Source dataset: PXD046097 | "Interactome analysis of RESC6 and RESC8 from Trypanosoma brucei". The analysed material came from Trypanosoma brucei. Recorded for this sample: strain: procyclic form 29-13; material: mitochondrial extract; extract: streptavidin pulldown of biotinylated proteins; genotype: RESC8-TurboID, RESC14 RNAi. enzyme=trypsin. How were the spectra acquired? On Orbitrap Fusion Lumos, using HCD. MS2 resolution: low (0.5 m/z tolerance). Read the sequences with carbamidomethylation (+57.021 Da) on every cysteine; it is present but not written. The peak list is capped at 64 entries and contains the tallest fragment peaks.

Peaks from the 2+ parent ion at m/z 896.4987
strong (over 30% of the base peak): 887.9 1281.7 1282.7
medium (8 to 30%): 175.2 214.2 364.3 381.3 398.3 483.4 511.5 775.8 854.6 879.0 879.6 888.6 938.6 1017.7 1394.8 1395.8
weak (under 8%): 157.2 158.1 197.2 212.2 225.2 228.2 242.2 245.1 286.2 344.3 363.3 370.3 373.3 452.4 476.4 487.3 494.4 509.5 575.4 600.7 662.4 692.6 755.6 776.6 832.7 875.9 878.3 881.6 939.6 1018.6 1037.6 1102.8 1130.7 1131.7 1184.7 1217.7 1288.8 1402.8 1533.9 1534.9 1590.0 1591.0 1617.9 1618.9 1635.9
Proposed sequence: QLRIPFVYISANSGAR
Probability correct: 99%
Molecular formula: C81H130N24O22 | Calculated mass: 1790.9792 Da | Precursor mass error: +2.1 ppm | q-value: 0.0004 | Precursor neutral mass: 1790.983 Da
Ions assigned: 175.2 is y1, 575.4 is y6, 662.4 is y7, 938.6 is y9, 1037.6 is y10, 1184.7 is y11, 1281.7 is y12, 1394.8 is y13, 775.8 is y14 2+, 832.7 is y15 2+, 242.2 is b2, 398.3 is b3, 511.5 is b4, 755.6 is b6, 854.6 is b7, 1017.7 is b8, 1130.7 is b9, 1217.7 is b10, 1288.8 is b11, 1402.8 is b12, 1617.9 is b15, 157.2 is y1-H2O, 158.1 is y1-NH3, 228.2 is y2-H2O, 286.2 is y3-NH3, 373.3 is y4-NH3, 487.3 is y5-NH3, 1533.9 is y14-NH3, 225.2 is b2-NH3, 381.3 is b3-NH3, 494.4 is b4-NH3, 214.2 is a2, 370.3 is a3, 483.4 is a4, 1102.8 is a9, 1590.0 is a15, 887.9 is precursor-H2O 2+, 939.6 is y9 13C, 1018.6 is b8 13C, 1131.7 is b9 13C, 1282.7 is y12 13C, 1395.8 is y13 13C, 1534.9 is y14-NH3 13C, 1618.9 is b15 13C